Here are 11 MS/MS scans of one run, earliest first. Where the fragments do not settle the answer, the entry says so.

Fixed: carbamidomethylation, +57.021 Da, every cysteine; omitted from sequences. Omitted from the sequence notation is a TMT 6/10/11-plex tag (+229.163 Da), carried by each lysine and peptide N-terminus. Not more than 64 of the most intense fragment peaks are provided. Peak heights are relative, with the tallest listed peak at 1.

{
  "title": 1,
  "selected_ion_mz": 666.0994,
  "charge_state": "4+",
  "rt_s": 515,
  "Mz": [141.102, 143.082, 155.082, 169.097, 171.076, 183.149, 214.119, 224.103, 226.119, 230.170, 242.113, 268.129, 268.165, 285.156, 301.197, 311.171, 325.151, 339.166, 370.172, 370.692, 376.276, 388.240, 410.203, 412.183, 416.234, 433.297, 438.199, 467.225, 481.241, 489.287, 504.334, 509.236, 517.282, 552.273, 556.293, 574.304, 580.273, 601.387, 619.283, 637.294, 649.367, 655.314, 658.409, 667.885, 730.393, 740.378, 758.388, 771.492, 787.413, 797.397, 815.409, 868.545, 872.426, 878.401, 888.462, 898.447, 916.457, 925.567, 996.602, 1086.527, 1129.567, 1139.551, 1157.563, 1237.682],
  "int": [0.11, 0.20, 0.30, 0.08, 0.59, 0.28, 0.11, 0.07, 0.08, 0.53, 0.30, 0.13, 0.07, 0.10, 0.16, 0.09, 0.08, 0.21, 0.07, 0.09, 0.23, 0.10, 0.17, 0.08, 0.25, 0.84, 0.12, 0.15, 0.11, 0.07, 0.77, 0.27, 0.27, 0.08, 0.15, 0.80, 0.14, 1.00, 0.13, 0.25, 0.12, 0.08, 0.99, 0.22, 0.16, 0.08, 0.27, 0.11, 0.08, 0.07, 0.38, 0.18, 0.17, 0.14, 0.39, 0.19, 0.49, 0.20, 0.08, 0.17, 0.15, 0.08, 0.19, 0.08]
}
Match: GETGPSGTP[+15.9949]GAP[+15.9949]GPP[+15.9949]GAAGPIGPAGK (0.70)
Measured neutral mass: 2660.368 Da
Identified fragments:
376.276 y(1)
433.297 y(2)
504.334 y(3)
601.387 y(4)
301.197 y(4)^2+
658.409 y(5)
771.492 y(6)
868.545 y(7)
925.567 y(8)
996.602 y(9)
667.885 y(13)^2+
416.234 b(2)
517.282 b(3)
574.304 b(4)
758.388 b(6)
815.409 b(7)
916.457 b(8)
1086.527 b(10)
1157.563 b(11)
556.293 b(4)-18
740.378 b(6)-18
797.397 b(7)-18
898.447 b(8)-18
1139.551 b(11)-18
388.240 a(2)
489.287 a(3)
730.393 a(6)
787.413 a(7)
888.462 a(8)
1129.567 a(11)
141.102 int PA-28
143.082 int AA
155.082 int GP
169.097 int PA
171.076 int P[+15.9949]G
224.103 int GPS-18
226.119 int AGP
242.113 int GPS
268.129 int P[+15.9949]GP
268.165 int GPI
325.151 int GPP[+15.9949]G
339.166 int AP[+15.9949]GP
370.172 int P[+15.9949]GAAG
410.203 int PP[+15.9949]GAA
412.183 int P[+15.9949]GAP[+15.9949]G
438.199 int P[+15.9949]GPP[+15.9949]G
467.225 int PP[+15.9949]GAAG
509.236 int P[+15.9949]GAP[+15.9949]GP
230.170 tag ion

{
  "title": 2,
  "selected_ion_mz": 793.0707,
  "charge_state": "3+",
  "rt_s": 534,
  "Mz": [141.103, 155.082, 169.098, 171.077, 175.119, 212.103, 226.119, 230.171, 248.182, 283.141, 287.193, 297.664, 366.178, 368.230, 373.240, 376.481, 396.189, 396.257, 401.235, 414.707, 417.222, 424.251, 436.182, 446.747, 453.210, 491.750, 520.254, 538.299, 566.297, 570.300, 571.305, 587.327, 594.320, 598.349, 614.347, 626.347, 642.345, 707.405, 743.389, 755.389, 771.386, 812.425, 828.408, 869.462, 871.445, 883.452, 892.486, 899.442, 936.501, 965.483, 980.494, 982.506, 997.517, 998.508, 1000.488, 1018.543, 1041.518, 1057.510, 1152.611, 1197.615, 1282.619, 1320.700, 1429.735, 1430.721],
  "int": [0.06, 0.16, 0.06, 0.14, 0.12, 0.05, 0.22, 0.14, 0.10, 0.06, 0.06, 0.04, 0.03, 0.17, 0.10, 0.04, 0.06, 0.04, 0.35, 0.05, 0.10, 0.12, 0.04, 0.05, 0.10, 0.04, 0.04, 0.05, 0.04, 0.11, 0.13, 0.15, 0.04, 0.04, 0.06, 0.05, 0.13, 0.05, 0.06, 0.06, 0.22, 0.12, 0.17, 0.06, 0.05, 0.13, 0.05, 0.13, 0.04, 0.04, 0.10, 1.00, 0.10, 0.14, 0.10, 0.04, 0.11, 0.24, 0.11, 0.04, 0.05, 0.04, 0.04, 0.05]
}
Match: GNP[+15.9949]GAEGATGPAGIP[+15.9949]GPQGIGGQR (0.75)
Measured neutral mass: 2376.190 Da
Identified fragments:
175.119 y(1)
417.222 y(4)
587.327 y(6)
869.462 y(9)
982.506 y(10)
491.750 y(10)^2+
1152.611 y(12)
1320.700 y(14)
287.193 b(1)
401.235 b(2)
571.305 b(4)
642.345 b(5)
771.386 b(6)
828.408 b(7)
899.442 b(8)
1000.488 b(9)
1057.510 b(10)
1282.619 b(13)
570.300 y(6)-17
965.483 y(10)-17
980.494 y(22)-17^2+
373.240 a(2)
614.347 a(5)
743.389 a(6)
871.445 a(8)
141.103 int PA-28
155.082 int GP
169.098 int PA
171.077 int P[+15.9949]G
226.119 int PQ
283.141 int GPQ
396.189 int P[+15.9949]GPQ
453.210 int P[+15.9949]GPQG
566.297 int P[+15.9949]GPQGI
230.171 tag ion

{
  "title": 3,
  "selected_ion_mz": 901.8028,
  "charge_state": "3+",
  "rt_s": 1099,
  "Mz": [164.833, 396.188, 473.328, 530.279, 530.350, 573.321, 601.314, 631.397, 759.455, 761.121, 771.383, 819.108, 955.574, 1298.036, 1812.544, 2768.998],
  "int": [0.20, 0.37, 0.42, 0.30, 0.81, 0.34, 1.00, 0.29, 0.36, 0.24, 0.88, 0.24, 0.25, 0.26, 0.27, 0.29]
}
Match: GDAGAP[+15.9949]GPAGATGAP[+15.9949]GPQGPVGATGPK (0.35)
Measured neutral mass: 2702.387 Da
Identified fragments:
473.328 y(2)
530.350 y(3)
631.397 y(4)
759.455 y(6)
955.574 y(8)
530.279 b(4)
601.314 b(5)
771.383 b(7)
573.321 a(5)
396.188 int P[+15.9949]GPQ

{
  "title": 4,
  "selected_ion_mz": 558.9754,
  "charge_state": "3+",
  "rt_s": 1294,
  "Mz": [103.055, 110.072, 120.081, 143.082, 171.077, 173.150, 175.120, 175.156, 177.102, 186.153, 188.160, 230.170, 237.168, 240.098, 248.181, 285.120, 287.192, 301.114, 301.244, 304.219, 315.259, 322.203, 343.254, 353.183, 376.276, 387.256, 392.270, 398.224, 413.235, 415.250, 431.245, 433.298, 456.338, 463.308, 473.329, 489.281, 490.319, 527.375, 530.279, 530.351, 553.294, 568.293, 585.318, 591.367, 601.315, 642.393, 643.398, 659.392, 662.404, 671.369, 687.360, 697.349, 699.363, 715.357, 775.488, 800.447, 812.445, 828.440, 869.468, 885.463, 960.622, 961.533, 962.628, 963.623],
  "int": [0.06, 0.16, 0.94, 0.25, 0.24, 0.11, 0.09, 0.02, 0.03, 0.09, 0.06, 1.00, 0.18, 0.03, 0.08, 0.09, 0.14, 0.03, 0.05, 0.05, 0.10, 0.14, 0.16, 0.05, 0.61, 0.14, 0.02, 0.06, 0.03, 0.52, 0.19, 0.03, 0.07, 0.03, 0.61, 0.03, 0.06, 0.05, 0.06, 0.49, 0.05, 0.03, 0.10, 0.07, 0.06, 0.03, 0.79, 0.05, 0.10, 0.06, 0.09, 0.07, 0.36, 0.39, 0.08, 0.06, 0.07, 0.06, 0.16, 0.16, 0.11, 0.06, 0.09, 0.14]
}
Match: unassigned
Measured neutral mass: 1673.904 Da

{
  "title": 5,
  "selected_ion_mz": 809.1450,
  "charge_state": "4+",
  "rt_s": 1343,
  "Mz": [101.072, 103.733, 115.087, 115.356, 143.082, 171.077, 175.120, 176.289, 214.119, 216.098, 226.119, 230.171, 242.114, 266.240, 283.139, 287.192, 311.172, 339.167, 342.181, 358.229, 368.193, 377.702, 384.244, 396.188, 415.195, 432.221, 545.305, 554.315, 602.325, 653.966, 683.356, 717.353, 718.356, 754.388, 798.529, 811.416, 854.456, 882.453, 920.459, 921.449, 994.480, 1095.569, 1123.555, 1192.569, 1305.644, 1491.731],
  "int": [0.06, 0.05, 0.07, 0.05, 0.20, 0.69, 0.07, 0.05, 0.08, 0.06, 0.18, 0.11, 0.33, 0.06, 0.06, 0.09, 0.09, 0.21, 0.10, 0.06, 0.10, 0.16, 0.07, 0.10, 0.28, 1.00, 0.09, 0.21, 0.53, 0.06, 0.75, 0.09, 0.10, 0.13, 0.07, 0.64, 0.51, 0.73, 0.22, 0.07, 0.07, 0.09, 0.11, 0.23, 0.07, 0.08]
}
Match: GPP[+15.9949]GEAGAP[+15.9949]GAP[+15.9949]GPAGPQGQLGSQGFNGLP[+15.9949]GSR (0.65)
Measured neutral mass: 3232.551 Da
Identified fragments:
175.120 y(1)
432.221 y(4)
545.305 y(5)
602.325 y(6)
920.459 y(9)
1192.569 y(12)
1305.644 y(13)
717.353 y(14)^2+
287.192 b(1)
384.244 b(2)
554.315 b(4)
683.356 b(5)
754.388 b(6)
811.416 b(7)
882.453 b(8)
1123.555 b(11)
415.195 y(4)-17
854.456 a(8)
1095.569 a(11)
143.082 int P[+15.9949]G-28
171.077 int P[+15.9949]G
216.098 int SQ
226.119 int PQ
242.114 int GAP[+15.9949]
283.139 int GPQ
339.167 int AP[+15.9949]GP
396.188 int P[+15.9949]GPAG
101.072 immonium Q
230.171 tag ion

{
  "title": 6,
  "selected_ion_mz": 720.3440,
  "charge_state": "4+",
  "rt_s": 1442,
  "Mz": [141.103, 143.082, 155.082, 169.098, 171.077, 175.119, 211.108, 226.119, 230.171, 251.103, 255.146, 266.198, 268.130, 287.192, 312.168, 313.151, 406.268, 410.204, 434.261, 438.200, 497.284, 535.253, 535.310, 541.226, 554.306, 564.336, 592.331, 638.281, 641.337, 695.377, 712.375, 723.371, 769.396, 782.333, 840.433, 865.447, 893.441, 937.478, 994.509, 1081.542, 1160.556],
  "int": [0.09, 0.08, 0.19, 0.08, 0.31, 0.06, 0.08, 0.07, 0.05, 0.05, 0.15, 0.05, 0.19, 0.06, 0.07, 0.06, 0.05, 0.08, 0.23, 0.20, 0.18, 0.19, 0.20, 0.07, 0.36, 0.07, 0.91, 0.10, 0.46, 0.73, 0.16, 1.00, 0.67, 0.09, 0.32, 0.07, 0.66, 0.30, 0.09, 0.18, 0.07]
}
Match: GFTGMP[+15.9949]GPP[+15.9949]GPP[+15.9949]GPSGESGPAGASGPAGPR (0.60)
Measured neutral mass: 2877.347 Da
Identified fragments:
175.119 y(1)
497.284 y(5)
554.306 y(6)
641.337 y(7)
712.375 y(8)
769.396 y(9)
840.433 y(10)
994.509 y(12)
1081.542 y(13)
287.192 b(1)
434.261 b(2)
535.310 b(3)
592.331 b(4)
723.371 b(5)
893.441 b(7)
1160.556 b(10)
255.146 y(2)-17
312.168 y(3)-17
406.268 a(2)
564.336 a(4)
695.377 a(5)
865.447 a(7)
141.103 int PA-28
143.082 int P[+15.9949]G-28
155.082 int GP
169.098 int PA
171.077 int P[+15.9949]G
211.108 int PP[+15.9949]
226.119 int GPA
268.130 int P[+15.9949]GP
313.151 int SGPA
438.200 int P[+15.9949]GPP[+15.9949]G
535.253 int P[+15.9949]GPP[+15.9949]GP
541.226 int P[+15.9949]GPSGE
230.171 tag ion

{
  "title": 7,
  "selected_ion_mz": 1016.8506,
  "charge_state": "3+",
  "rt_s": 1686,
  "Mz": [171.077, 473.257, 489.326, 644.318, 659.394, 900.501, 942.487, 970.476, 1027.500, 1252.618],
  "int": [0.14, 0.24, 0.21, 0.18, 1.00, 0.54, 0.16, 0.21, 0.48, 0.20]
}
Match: GADGNTGPAGPAGPLGSAGPP[+15.9949]GFP[+15.9949]GAP[+15.9949]GP[+15.9949]K (0.35)
Measured neutral mass: 3047.530 Da
Identified fragments:
489.326 y(2)
659.394 y(4)
900.501 y(7)
473.257 b(3)
644.318 b(5)
970.476 b(9)
1027.500 b(10)
1252.618 b(13)
942.487 a(9)
171.077 int P[+15.9949]G

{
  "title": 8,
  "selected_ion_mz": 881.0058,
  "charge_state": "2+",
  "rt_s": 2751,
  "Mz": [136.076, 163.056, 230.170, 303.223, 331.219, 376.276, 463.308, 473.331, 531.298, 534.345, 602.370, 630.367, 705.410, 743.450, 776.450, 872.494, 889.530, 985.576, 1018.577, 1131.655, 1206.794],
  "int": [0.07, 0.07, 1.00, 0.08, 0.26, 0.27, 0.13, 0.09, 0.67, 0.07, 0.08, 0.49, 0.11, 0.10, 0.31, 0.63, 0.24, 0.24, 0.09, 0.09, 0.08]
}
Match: TAEVLELAGNASK (0.99)
Error: -6.5 ppm
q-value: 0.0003
Measured neutral mass: 1759.997 Da
Order not shown by the fragments: A2-E3, G9-N10
Identified fragments:
376.276 y(1)
463.308 y(2)
534.345 y(3)
705.410 y(5)
776.450 y(6)
889.530 y(7)
1018.577 y(8)
1131.655 y(9)
331.219 b(1)
531.298 b(3)
630.367 b(4)
743.450 b(5)
872.494 b(6)
985.576 b(7)
303.223 a(1)
602.370 a(4)
230.170 tag ion

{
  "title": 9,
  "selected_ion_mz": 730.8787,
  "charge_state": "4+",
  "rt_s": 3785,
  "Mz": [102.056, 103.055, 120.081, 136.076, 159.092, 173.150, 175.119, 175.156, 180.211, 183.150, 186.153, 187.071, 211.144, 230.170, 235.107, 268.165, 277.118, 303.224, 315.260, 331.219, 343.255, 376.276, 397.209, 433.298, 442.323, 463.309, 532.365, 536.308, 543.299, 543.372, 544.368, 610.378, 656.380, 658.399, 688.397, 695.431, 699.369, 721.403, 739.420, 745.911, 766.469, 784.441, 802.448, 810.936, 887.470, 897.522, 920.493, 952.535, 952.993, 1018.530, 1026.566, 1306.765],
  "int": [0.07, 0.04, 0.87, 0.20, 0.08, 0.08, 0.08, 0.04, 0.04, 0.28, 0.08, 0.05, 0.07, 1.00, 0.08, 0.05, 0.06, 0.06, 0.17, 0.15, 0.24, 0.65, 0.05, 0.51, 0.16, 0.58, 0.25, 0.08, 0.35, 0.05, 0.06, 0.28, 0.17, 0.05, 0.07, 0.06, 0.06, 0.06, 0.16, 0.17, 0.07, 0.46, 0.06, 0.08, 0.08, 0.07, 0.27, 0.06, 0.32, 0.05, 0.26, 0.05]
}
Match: IVTSGDTDKDEGLDFEEFSK picked at isotope +1 (0.99)
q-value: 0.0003
Protein's organism: Danio rerio
Measured neutral mass: 2919.486 Da (M+1 peak)
Order not shown by the fragments: S4-D6, T7-D8, E11-D14, F15-E16
Identified fragments:
376.276 y(1)
463.309 y(2)
610.378 y(3)
739.420 y(4)
343.255 b(1)
442.323 b(2)
543.372 b(3)
802.448 b(6)
1018.530 b(8)
688.397 b(9)^2+
745.911 b(10)^2+
952.993 b(14)^2+
721.403 y(4)-18
784.441 b(6)-18
315.260 a(1)
187.071 int EG
235.107 int FS
277.118 int FE
102.056 immonium E
120.081 immonium F
230.170 tag ion

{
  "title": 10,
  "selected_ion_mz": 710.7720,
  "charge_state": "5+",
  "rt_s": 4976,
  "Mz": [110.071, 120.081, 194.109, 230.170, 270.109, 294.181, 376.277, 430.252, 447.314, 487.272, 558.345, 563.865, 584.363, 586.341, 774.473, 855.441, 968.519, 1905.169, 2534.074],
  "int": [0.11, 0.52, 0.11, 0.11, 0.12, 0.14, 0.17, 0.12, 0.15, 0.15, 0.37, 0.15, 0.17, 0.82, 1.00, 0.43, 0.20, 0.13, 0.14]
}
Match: EAGVPDGLFNVVQGGAETGSLLCHHPMVAK picked at isotope +1 (0.85)
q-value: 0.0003
Protein's organism: Danio rerio
Measured neutral mass: 3548.824 Da (M+1 peak)
Order not shown by the fragments: E1-A2, P5-G7, F9-H25, P26-V28
Identified fragments:
376.277 y(1)
447.314 y(2)
774.473 y(5)
430.252 b(2)
487.272 b(3)
586.341 b(4)
855.441 b(7)
968.519 b(8)
558.345 a(4)
270.109 int PDG
110.071 immonium H
120.081 immonium F
230.170 tag ion

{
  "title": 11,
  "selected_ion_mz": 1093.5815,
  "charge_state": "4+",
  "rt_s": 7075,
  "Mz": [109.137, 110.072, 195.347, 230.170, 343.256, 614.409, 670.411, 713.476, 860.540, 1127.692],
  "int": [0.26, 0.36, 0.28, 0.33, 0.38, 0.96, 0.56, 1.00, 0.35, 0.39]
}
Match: LISAVFPGIPDHLDAAVECPKPDCPNDTVIFFK picked at isotope +1 (0.60)
Measured neutral mass: 4370.297 Da (M+1 peak)
Identified fragments:
670.411 y(3)
343.256 b(1)
614.409 b(4)
713.476 b(5)
860.540 b(6)
1127.692 b(9)
110.072 immonium H
230.170 tag ion

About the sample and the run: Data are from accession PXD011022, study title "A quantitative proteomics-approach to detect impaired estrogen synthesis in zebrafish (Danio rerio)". organism=Danio rerio. Recorded for this sample: material: testis; time: 21 days exposure. The digestion used trypsin. The instrument in this experiment was Q Exactive.